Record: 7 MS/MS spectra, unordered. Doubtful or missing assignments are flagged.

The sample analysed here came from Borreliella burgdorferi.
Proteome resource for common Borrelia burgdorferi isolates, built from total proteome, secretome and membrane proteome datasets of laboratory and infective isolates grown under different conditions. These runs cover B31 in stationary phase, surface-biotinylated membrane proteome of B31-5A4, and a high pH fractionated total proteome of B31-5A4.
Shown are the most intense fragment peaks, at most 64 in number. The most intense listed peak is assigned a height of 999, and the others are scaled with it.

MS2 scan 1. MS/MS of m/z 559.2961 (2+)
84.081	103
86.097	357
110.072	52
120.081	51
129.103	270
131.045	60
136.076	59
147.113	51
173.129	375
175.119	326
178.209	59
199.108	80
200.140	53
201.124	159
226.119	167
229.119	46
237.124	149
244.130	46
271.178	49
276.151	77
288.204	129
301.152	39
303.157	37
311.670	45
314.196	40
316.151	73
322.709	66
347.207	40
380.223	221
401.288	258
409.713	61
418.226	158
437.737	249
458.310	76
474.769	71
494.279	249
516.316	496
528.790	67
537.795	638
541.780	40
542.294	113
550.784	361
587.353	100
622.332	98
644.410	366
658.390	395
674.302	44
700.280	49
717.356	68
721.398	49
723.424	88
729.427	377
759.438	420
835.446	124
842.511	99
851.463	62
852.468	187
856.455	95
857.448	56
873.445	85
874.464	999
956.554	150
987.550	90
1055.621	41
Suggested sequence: [Acetyl]-SLDDKDIIR at M+1
Posterior probability: 90%
Other possibilities: none found
Molecular formula: C47H81N13O18
Matched intensity: 47%
Bond coverage: 8 of 8
Precursor neutral mass: 1116.578 Da (M+1 peak)
Peak labels:
y1 175.119
y2 288.204
y3 401.288
y4 516.316
y5 644.410
y5(2+) 322.709
y6 759.438
y6(2+) 380.223
y7 874.464
y7(2+) 437.737
y8 987.550
y8(2+) 494.279
y2-17 271.178
y5-17(2+) 314.196
y7-18 856.455
int. LD-28 201.124
int. LD 229.119
int. DK 244.130
imm. K-17 84.081
imm. L/I 86.097
y7-18 13C 857.448

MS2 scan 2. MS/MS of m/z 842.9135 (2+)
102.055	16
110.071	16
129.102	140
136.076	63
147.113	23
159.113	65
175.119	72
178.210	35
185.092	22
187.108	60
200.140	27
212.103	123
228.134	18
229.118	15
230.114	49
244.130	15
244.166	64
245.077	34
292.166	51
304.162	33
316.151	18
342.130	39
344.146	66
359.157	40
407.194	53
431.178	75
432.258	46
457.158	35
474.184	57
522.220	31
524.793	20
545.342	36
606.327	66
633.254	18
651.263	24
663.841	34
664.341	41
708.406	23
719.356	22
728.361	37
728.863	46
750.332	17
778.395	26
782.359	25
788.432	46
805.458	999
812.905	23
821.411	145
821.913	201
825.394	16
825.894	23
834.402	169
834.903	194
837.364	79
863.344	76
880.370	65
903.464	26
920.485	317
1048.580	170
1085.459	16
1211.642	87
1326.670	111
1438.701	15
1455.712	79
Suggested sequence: [Acetyl]-SVEDYKDPYLKER at M+1
Posterior probability: 99%
Other possibilities: none found
Molecular formula: C75H114N18O26
Matched intensity: 57%
Bond coverage: 11 of 12
Precursor neutral mass: 1683.812 Da (M+1 peak)
Peak labels:
y1 175.119
y2 304.162
y3 432.258
y4 545.342
y5 708.406
y6 805.458
y7 920.485
y8 1048.580
y8(2+) 524.793
y9 1211.642
y9(2+) 606.327
y10 1326.670
y10(2+) 663.841
y11 1455.712
y11(2+) 728.361
b2 229.118
y6-17 788.432
y7-17 903.464
y11-18(2+) 719.356
a1 102.055
int. KD 244.130
int. ED 245.077
int. YK 292.166
int. VED 344.146
int. DYK 407.194
int. DYKD 522.220
imm. Y 136.076
y10(2+) 13C 664.341
y11(2+) 13C 728.863

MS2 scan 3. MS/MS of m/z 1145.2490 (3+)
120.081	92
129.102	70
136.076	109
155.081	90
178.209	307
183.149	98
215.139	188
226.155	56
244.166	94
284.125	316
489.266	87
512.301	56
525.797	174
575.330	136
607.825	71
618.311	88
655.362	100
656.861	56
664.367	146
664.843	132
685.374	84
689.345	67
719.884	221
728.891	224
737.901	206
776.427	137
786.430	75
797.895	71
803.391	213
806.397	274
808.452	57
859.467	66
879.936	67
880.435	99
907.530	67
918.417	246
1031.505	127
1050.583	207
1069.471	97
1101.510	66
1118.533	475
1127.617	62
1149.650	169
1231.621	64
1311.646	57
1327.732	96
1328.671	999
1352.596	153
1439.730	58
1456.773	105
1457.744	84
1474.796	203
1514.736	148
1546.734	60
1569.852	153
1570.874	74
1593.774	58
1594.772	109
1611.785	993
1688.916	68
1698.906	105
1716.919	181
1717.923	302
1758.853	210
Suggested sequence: unidentified
Precursor neutral mass: 3432.725 Da

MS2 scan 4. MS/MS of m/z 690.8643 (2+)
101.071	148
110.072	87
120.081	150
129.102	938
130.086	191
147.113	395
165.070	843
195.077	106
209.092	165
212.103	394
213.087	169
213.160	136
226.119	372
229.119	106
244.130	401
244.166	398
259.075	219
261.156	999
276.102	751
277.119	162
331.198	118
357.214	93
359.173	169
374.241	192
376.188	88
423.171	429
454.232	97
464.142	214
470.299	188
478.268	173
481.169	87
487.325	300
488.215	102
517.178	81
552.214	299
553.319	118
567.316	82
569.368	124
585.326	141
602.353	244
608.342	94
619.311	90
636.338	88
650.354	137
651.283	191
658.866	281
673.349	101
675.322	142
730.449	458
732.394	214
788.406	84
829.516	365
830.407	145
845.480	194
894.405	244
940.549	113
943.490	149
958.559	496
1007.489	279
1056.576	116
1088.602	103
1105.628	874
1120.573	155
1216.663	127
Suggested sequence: M[Oxidation]QFEVKDLINK
Posterior probability: 99%
Other possibilities: none found
Molecular formula: C61H101N15O19S
Matched intensity: 73%
Bond coverage: 9 of 10
Precursor neutral mass: 1379.714 Da
Peak labels:
y1 147.113
y2 261.156
y3 374.241
y4 487.325
y5 602.353
y6 730.449
y7 829.516
y8 958.559
y9 1105.628
y9(2+) 553.319
b2 276.102
b3 423.171
b4 552.214
b5 651.283
b7 894.405
b8 1007.489
b9 1120.573
y1-18 129.102
y1-17 130.086
y2-17 244.130
y3-17 357.214
y4-17 470.299
y5-17 585.326
y8-18 940.549
y9-17 1088.602
y10-17 1216.663
y10-18(2+) 608.342
b2-64 212.103
b2-17 259.075
b3-64 359.173
b4-64 488.215
b7-64 830.407
b8-64 943.490
b9-64 1056.576
precursor-64(2+) 658.866
int. EV 229.119
int. FE 277.119
int. FEV 376.188
imm. Q 101.071
imm. F 120.081

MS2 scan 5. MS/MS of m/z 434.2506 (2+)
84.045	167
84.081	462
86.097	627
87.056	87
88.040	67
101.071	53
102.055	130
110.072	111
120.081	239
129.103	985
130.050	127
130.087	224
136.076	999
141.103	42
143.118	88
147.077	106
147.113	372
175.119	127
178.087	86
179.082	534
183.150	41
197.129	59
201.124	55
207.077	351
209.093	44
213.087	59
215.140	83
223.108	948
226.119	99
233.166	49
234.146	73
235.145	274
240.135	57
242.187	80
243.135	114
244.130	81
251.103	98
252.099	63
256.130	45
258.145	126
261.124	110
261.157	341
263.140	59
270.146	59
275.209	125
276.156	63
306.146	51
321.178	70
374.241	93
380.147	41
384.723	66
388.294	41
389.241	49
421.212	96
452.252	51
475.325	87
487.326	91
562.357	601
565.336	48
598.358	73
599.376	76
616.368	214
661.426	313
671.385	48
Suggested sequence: [Acetyl]-YVSSLKK at M+1
Posterior probability: 90%
Other possibilities: none found
Molecular formula: C40H67N9O12
Matched intensity: 44%
Bond coverage: 6 of 6
Precursor neutral mass: 866.487 Da (M+1 peak)
Peak labels:
y1 147.113
y2 275.209
y3 388.294
y4 475.325
y5 562.357
y6 661.426
y1-18 129.103
y1-17 130.087
a1 178.087
imm. K-17 84.081
imm. L/I 86.097
imm. Y 136.076

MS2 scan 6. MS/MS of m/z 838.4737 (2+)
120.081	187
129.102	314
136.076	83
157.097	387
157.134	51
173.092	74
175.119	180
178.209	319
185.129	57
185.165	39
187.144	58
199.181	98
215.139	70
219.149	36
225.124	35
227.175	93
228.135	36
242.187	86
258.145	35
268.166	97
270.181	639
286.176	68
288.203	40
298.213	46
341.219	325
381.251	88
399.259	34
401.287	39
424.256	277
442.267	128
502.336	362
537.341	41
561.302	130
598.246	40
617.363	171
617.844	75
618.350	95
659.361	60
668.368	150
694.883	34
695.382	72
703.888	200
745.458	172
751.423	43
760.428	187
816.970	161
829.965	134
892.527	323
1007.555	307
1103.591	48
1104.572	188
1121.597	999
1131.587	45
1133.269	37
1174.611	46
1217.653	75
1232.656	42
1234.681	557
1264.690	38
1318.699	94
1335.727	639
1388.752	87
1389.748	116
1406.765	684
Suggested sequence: [Acetyl]-LIATINDFKDTLIR at M+1
Posterior probability: 99%
Other possibilities: none found
Molecular formula: C76H127N19O23
Matched intensity: 67%
Bond coverage: 13 of 13
Precursor neutral mass: 1674.933 Da (M+1 peak)
Peak labels:
y1 175.119
y2 288.203
y3 401.287
y4 502.336
y5 617.363
y6 745.458
y7 892.527
y8 1007.555
y9 1121.597
y9(2+) 561.302
y10 1234.681
y10(2+) 617.844
y11 1335.727
y11(2+) 668.368
y12 1406.765
y12(2+) 703.888
y13(2+) 760.428
y9-18 1103.591
y9-17 1104.572
y10-17 1217.653
y11-17 1318.699
y11-18(2+) 659.361
y12-18 1388.752
y12-17 1389.748
y12-18(2+) 694.883
y13-18(2+) 751.423
int. IA-28 157.134
int. AT 173.092
int. IA 185.129
int. TI-28 187.144
int. LI-28 199.181
int. TI 215.139
int. LI 227.175
int. IN 228.135
int. IAT-18 268.166
int. IAT 286.176
int. IATI 399.259
imm. F 120.081
y10(2+) 13C 618.350
y12-18(2+) 13C 695.382

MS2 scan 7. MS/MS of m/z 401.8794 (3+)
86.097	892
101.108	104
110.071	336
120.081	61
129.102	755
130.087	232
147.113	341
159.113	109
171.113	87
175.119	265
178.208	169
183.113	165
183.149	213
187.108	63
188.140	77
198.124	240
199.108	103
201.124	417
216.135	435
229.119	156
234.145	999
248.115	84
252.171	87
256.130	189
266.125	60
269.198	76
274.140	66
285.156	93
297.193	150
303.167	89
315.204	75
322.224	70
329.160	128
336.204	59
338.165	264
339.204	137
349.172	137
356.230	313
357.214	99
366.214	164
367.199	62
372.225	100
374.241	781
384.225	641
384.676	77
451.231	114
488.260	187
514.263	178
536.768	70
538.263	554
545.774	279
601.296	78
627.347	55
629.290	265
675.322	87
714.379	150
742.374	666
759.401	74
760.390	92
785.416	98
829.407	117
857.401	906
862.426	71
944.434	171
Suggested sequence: [Acetyl]-PNFN[Deamidated]IIDSIK
Posterior probability: 60%
Other possibilities: [Acetyl]-PN[Deamidated]FNIIDSIK [40%]
Same sequence; the site is what is uncertain.
Precursor neutral mass: 1202.616 Da
Peak labels (best match):
y1 147.113
b5 629.290
b6 742.374
b7 857.401
b8 944.434
y1-18 129.102
y1-17 130.087
y6-17(2+) 336.204
a5 601.296
a6 714.379
a7 829.407
imm. L/I 86.097
imm. K 101.108
imm. F 120.081